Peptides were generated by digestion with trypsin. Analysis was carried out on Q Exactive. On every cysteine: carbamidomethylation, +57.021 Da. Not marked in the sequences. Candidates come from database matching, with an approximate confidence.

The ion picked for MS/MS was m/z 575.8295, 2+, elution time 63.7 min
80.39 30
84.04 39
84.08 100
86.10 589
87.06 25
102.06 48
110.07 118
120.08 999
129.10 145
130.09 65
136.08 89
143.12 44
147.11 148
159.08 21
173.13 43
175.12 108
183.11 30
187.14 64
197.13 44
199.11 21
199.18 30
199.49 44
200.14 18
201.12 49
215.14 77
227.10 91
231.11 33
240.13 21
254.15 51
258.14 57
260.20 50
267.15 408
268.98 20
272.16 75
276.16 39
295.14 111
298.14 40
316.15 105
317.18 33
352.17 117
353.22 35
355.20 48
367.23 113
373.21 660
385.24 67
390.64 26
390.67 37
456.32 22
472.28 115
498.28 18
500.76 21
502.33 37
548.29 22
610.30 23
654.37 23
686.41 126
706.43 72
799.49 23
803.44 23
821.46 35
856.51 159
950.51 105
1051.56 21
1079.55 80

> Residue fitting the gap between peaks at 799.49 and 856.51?
For a gap of 57.02, the match is glycine (G), with residue mass 57.02.

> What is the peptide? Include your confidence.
{"FFGITIVPEK": 0.99}

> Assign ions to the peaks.
imm F (120.08), y3 (373.21), imm L/I (86.10), a2 (267.15), y8 (856.51), y1 (147.11), y1-H2O (129.10), y6 (686.41), b3 (352.17), y4 (472.28), b2 (295.14), imm K-NH3 (84.08), int. PE (227.10), int. IT (215.14), int. GIT (272.16), int. GITI (385.24), y1-NH3 (130.09), int. IT-CO (187.14), y2-H2O (258.14), int. GIT-H2O (254.15), imm E (102.06), y3-H2O (355.20), int. VP (197.13), imm E-H2O (84.04), y2 (276.16), y7 (799.49), b5-H2O (548.29), int. PE-CO (199.11)

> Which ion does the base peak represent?
The peak at m/z 120.08 comes from imm F, that is, the immonium ion of phenylalanine.